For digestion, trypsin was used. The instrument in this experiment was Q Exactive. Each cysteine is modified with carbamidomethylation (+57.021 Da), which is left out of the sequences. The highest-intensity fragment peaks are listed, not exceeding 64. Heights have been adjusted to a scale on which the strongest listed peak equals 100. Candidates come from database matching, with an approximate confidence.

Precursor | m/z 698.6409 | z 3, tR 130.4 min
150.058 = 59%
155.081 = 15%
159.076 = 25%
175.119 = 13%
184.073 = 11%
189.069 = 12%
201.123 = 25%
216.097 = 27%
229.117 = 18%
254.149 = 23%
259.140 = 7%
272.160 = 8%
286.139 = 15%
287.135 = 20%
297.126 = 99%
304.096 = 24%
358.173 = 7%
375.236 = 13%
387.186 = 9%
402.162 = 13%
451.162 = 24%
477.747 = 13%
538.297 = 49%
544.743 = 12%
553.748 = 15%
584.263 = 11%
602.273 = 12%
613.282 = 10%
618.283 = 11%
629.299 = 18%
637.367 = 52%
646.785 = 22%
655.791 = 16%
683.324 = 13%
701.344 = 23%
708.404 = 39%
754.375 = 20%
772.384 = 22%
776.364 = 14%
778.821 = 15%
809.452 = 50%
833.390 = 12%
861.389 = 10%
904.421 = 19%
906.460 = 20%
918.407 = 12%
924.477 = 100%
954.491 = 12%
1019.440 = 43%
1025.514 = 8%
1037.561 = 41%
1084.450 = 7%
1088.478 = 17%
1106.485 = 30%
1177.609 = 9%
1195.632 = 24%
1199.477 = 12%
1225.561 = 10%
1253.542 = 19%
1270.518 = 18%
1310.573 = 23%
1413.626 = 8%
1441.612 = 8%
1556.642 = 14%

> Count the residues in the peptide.
The peptide has 21 residues.

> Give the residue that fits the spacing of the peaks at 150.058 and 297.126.
gap=147.068; residue=phenylalanine (F); residue mass=147.068

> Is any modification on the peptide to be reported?
No.

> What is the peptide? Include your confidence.
1. TGGAADRFGADSFGMDLGAFM [99%]

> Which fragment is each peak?
y1 150.058
b2 159.076
b3 216.097
a4 259.140
int(DLG) 286.139
b4 287.135
y2 297.126
int(GMD) 304.096
b5 358.173
int(FGMD) 451.162
b12-H2O 2+ 544.743
b12 2+ 553.748
b7 629.299
b14-H2O 2+ 646.785
b14 2+ 655.791
b8 776.364
b16 2+ 778.821
b9 833.390
b10 904.421
b12-H2O 1088.478
b12 1106.485
a13 1225.561
b13 1253.542
b14 1310.573
a15 1413.626
b15 1441.612
b16 1556.642

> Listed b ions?
b2, b3, b4, b5, b7, b8, b9, b10, b12, b13, b14, b15 and b16.

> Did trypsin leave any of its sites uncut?
It contains 1, located after R7.

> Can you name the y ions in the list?
y1 and y2.